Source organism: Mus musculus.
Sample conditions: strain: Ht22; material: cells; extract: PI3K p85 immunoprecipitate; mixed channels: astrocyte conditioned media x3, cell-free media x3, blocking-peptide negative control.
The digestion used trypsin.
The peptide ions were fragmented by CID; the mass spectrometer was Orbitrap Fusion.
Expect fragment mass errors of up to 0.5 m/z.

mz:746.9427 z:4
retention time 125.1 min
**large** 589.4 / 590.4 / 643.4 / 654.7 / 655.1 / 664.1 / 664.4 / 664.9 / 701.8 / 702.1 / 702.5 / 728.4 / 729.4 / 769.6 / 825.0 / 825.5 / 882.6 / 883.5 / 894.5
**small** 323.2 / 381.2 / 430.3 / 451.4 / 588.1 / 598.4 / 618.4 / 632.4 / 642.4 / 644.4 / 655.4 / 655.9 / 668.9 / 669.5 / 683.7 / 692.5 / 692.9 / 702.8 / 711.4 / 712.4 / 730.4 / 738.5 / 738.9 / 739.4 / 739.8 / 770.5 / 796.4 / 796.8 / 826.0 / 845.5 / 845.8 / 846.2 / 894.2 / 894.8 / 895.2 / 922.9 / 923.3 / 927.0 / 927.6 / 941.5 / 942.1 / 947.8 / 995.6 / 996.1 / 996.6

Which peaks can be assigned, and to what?
y1 +K[iTRAQ8plex] at 451.4, y2 +F at 598.4, y3 +N at 712.4, y4 +G at 769.6, y5 +L at 882.6, y9^2 at 668.9, y14^3 at 655.1, b6^2 at 642.4, b9^2 +HID at 825.0, b11^2 +FG at 927.0, b12^3 +H at 664.4, b13^3 +I at 701.8, y6 or b12^2 at 995.6, y4 iso1 at 770.5, y5 iso1 at 883.5

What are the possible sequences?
{"[iTRAQ8plex]-K[iTRAQ8plex]TGQLFHIDFGHILGNFK[iTRAQ8plex]": 0.99}

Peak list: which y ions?
y1, y2, y3, y4, y5, y9 and y14.

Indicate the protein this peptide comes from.
Phosphatidylinositol 4,5-bisphosphate 3-kinase catalytic subunit beta isoform (Pik3cb, Q8BTI9), residues 923 to 940.

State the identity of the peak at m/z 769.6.
Assignment for m/z 769.6: y4, i.e. the last 4 residues (GNFK), charge 1+.